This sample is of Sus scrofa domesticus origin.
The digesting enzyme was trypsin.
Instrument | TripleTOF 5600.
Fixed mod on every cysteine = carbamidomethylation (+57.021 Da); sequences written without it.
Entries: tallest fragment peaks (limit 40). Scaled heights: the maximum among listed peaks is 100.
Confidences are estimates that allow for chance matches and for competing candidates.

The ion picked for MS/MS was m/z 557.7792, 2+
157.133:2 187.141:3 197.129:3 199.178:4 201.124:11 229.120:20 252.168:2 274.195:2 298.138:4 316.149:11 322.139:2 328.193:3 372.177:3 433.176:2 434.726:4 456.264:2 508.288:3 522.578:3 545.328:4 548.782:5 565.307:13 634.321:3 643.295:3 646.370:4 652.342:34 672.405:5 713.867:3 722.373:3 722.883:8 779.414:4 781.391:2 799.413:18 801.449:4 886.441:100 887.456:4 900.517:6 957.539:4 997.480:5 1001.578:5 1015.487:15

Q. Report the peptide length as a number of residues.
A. 10 residues.

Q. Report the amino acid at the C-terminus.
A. The residue is arginine (R).

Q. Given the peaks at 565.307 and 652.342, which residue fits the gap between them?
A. The difference is 87.035, which corresponds to serine (S), residue mass 87.032.

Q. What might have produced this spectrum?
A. VESFSGYAVR
Match confidence: 99%
Other possibilities: none close

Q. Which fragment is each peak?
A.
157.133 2 unknown
187.141 3 unknown
197.129 3 unknown
199.178 4 unknown
201.124 11 a2
229.120 20 b2
252.168 2 unknown
274.195 2 unknown
298.138 4 b3-H2O
316.149 11 b3
322.139 2 internal SFS
328.193 3 y3-NH3
372.177 3 unknown
433.176 2 unknown
434.726 4 y8-H2O 2+
456.264 2 unknown
508.288 3 y4
522.578 3 unknown
545.328 4 unknown
548.782 5 p-H2O 2+
565.307 13 y5
634.321 3 y6-H2O
643.295 3 unknown
646.370 4 unknown
652.342 34 y6
672.405 5 unknown
713.867 3 unknown
722.373 3 unknown
722.883 8 unknown
779.414 4 unknown
781.391 2 y7-H2O
799.413 18 y7
801.449 4 unknown
886.441 100 y8
887.456 4 unknown
900.517 6 unknown
957.539 4 unknown
997.480 5 y9-H2O
1001.578 5 unknown
1015.487 15 y9

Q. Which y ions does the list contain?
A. y4, y5, y6, y7, y8 and y9.